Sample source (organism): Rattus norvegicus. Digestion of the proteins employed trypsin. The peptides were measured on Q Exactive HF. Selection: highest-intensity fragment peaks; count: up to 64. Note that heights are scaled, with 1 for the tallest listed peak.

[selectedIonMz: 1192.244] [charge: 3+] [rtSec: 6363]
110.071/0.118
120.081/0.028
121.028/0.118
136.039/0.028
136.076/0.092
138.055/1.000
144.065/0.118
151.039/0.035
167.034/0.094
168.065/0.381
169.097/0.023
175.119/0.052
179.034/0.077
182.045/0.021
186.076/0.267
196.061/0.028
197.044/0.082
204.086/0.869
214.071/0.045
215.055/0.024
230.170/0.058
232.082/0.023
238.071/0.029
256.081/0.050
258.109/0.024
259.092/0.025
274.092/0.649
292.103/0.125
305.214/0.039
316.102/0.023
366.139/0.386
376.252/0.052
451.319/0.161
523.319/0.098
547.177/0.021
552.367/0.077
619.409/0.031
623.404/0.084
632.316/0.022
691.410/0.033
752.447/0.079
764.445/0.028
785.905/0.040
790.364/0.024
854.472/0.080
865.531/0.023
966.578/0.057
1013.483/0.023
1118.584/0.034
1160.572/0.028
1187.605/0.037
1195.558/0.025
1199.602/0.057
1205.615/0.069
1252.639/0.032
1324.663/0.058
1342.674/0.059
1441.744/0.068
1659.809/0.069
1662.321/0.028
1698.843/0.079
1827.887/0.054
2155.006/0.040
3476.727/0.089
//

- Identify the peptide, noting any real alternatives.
  (tmtpro)-AFPAYYTSHVQEEQS(ph)EVEETIEATK(tmtpro) (0.95)

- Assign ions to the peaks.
  110.07 imm(H); 120.08 imm(F); 136.08 imm(Y); 305.21 intact tag; 376.25 b1; 451.32 y1; 523.32 b2; 552.37 y2; 623.40 y3; 691.41 b4; 752.45 y4; 854.47 b5; 865.53 y5; 966.58 y6; 1118.58 b7; 1187.61 b8-H2O; 1205.62 b8; 1324.66 b9-H2O; 1342.67 b9; 1441.74 b10; 1698.84 b12; 1827.89 b13